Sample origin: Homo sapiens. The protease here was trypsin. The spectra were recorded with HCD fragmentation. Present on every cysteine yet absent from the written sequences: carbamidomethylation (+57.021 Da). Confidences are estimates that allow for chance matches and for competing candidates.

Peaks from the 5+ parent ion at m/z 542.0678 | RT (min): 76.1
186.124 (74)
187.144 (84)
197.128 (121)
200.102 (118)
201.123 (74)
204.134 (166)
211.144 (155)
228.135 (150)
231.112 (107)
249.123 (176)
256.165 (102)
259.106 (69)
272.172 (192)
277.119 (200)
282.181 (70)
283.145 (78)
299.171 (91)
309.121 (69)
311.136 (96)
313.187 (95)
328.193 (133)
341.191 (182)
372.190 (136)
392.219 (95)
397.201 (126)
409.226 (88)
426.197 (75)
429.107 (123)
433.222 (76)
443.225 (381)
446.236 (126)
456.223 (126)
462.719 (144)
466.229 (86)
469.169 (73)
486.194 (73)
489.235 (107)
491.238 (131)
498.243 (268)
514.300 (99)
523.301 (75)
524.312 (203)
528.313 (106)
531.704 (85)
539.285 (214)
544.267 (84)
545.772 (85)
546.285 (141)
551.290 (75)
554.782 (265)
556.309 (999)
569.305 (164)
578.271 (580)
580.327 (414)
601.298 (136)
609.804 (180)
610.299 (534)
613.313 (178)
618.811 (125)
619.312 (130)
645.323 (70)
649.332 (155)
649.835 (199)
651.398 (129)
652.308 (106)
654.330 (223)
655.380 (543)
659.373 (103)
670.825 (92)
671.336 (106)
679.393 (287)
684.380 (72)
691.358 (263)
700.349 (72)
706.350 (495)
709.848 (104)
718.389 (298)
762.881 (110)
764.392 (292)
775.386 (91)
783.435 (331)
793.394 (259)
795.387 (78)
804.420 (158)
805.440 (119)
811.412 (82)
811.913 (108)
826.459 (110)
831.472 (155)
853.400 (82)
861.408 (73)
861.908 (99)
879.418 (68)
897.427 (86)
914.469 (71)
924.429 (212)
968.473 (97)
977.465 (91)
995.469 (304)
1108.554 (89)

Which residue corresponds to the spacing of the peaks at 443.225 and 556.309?
The gap comes to 113.084. The residue that fits is leucine or isoleucine (L/I), residue mass 113.084.

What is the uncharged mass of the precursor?
Mass (neutral) 2705.303 Da, computed as (m/z − 1.00728) × 5.

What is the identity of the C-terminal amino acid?
The residue is lysine (K).

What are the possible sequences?
KENALVQMADGNQAQLAMSHLN[Deamidated]GHK
Probability: 99%

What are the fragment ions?
341.191 [y3] | 456.223 [y4] | 569.305 [y5] | 706.350 [y6] | 793.394 [y7] | 397.201 [y7(2+)] | 924.429 [y8] | 462.719 [y8(2+)] | 995.469 [y9] | 498.243 [y9(2+)] | 1108.554 [y10] | 554.782 [y10(2+)] | 618.811 [y11(2+)] | 654.330 [y12(2+)] | 775.386 [y14(2+)] | 861.408 [y16(2+)] | 372.190 [b3] | 443.225 [b4] | 556.309 [b5] | 655.380 [b6] | 328.193 [b6(2+)] | 783.435 [b7] | 392.219 [b7(2+)] | 914.469 [b8] | 700.349 [b13(2+)] | 977.465 [y9-H2O] | 489.235 [y9-H2O(2+)] | 545.772 [y10-H2O(2+)] | 609.804 [y11-H2O(2+)] | 610.299 [y11-NH3(2+)] | 645.323 [y12-H2O(2+)] | 709.848 [y13-NH3(2+)] | 795.387 [y15-NH3(2+)] | 426.197 [b4-NH3] | 539.285 [b5-NH3] | 968.473 [b9-NH3] | 528.313 [a5] | 200.102 [QA internal] | 228.135 [VQ internal] | 299.171 [NAL internal] | 313.187 [AQL internal] | 619.312 [y11(2+) 13C] | 861.908 [y16(2+) 13C]

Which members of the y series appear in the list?
y3, y4, y5, y6, y7, y8, y9, y10, y11, y12, y14 and y16.

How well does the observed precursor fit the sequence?
Using the theoretical m/z of 542.0676, one obtains an error of +0.5 ppm.